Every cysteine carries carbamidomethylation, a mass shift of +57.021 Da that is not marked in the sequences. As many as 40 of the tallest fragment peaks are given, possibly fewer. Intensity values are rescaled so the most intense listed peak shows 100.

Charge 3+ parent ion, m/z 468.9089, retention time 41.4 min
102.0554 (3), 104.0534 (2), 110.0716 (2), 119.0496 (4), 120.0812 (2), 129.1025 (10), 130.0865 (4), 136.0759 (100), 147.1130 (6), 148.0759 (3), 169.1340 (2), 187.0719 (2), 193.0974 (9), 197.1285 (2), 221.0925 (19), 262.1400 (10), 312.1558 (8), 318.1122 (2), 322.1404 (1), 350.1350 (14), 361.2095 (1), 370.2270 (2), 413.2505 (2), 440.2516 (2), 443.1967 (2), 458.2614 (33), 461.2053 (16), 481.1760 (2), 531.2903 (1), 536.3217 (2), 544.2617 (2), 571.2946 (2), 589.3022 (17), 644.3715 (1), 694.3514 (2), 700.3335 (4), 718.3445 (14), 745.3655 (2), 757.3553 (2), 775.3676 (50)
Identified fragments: no ion series assigned
Match: no reliable match
Neutral mass: 1403.705 Da
Several fragments fit a peptide of similar m/z: YGEMPVDK (2+, m/z 469.72): y1 147.1130, b2 221.0925, y2 262.1400, b3 350.1350, y3 361.2095, y4 458.2614, b4 481.1760, y5 589.3022, y6 718.3445, y7 775.3676

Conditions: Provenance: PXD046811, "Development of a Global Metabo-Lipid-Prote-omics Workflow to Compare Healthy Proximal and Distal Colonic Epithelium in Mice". The analysed material came from Mus musculus. Experimental condition: genotype: wild type; health: healthy. The proteins had been digested by trypsin. These are HCD spectra acquired on Q Exactive HF-X.